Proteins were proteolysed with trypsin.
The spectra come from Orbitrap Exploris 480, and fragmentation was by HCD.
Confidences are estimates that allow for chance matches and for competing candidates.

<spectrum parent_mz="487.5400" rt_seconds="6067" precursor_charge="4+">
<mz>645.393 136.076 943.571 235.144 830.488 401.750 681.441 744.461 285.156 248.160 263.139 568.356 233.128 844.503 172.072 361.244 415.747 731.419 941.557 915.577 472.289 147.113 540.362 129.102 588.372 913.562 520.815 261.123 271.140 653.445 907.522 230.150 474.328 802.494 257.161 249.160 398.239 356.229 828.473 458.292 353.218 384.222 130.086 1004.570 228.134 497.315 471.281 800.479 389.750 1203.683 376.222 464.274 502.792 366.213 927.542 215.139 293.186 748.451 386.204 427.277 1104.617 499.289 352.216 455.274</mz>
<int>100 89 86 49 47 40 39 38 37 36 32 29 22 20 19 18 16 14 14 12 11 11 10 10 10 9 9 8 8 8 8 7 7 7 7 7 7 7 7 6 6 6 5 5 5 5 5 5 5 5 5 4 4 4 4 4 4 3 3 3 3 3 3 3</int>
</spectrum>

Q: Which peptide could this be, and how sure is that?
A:
#1 VYLAARGVLPYVGNLITK (very high, 99%)

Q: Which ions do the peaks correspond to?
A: 147.113: y1, 248.160: y2, 361.244: y3, 474.328: y4, 588.372: y5, 645.393: y6, 744.461: y7, 907.522: y8, 1004.570: y9, 502.792: y9++, 263.139: b2, 376.222: b3, 731.419: b7, 366.213: b7++, 830.488: b8, 415.747: b8++, 943.571: b9, 472.289: b9++, 520.815: b10++, 1203.683: b11, 129.102: y1-H2O, 130.086: y1-NH3, 230.150: y2-H2O, 235.144: a2, 802.494: a8, 915.577: a9, 172.072: internal-GN, 215.139: internal-IT, 228.134: internal-NL, 233.128: internal-PY-CO, 261.123: internal-PY, 271.140: internal-VGN, 285.156: internal-GNL, 384.222: internal-VGNL, 398.239: internal-GNLI, 136.076: immonium Y

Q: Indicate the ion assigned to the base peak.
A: m/z 645.393 is y6: the last 6 residues (GNLITK), charge 1+.

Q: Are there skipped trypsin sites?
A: Yes: after R6 (1 in all).